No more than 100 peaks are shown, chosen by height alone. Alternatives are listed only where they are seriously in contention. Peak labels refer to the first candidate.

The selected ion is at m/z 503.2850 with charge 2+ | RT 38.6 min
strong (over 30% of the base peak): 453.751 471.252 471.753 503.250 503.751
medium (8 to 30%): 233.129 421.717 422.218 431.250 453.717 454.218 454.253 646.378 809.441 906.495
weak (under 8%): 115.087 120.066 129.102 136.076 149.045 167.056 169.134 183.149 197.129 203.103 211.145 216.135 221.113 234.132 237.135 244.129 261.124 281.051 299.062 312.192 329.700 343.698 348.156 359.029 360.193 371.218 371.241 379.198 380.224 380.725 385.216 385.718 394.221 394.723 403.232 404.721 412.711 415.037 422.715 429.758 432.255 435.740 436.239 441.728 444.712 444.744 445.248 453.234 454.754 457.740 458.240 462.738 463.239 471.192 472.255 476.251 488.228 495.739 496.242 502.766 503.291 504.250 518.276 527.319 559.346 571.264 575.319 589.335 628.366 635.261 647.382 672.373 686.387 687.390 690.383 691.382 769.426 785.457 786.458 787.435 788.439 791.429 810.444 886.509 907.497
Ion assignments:
ion	m/z
y1 +T	120.066
y2 +T	221.113
y4 +PI	431.250
y5 +K	559.346
y6 +S	646.378
y7 +Y	809.441
y8 +P	906.495
y8²⁺	453.751
b2 +VP	197.129
b3 +Y	360.193
b5 +SK	575.319
b6 +P	672.373
b7 +I	785.457
b8 +T	886.509
y2-H2O	203.103
y6-H2O	628.366
y7-H2O	791.429
y8-H2O²⁺	444.744
a2	169.134
internal PIT	312.192
internal PYS	348.156
internal YSK	379.198
internal PYSK	476.251
internal PYSKPI	686.387
Imm-Y	136.076
y4 iso1	432.255
y8-H2O²⁺ iso1	445.248
y8²⁺ iso1	454.253
y8²⁺ iso2	454.754
y6 iso1	647.382
internal PYSKPI iso1	687.390
b7 iso1	786.458
y7 iso1	810.444
y8 iso1	907.497
Putative peptide: VPYSKPITT, high
Elemental formula: C47H76N10O14
Explained intensity: 32%
Bonds covered: 8 of 8
From protein: Diacylglycerol O-acyltransferase 2 (DGAT2, Q96PD7)
Residues: 328-336
Observed mass: 1004.555 Da
Order taken from the database: none

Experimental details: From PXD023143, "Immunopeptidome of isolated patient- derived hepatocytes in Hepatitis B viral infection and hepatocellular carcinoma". Species of origin: Homo sapiens. Enzyme: none (no digestion step). Spectra were acquired by HCD fragmentation; the instrument was Orbitrap Fusion Lumos.